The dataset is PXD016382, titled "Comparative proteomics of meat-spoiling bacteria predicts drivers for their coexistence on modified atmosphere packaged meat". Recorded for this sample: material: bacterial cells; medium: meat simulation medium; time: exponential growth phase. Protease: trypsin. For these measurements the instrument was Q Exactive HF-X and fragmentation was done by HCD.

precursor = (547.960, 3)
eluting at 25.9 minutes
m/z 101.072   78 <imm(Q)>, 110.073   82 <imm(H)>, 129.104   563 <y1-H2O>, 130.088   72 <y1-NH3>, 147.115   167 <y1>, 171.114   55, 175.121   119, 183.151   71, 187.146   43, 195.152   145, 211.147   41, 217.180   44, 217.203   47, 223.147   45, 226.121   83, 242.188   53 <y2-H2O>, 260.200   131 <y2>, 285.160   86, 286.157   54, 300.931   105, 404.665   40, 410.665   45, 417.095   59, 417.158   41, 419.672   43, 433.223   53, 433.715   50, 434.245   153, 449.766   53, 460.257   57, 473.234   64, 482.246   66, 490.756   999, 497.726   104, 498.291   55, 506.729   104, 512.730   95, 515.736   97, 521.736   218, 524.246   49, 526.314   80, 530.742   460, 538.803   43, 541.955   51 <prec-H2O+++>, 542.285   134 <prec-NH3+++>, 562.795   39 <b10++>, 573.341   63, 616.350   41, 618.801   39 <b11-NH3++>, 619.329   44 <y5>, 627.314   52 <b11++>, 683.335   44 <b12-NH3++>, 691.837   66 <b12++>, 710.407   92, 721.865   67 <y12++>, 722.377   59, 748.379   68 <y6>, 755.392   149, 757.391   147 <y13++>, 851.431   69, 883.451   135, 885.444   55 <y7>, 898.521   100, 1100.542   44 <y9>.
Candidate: KATLQSQHETEELK (confidence 99%)
Molecular formula: C69H116N20O26 | Bonds covered: 10 of 13 | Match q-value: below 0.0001 | Residues the ladder does not order: T3-Q5, S6-Q7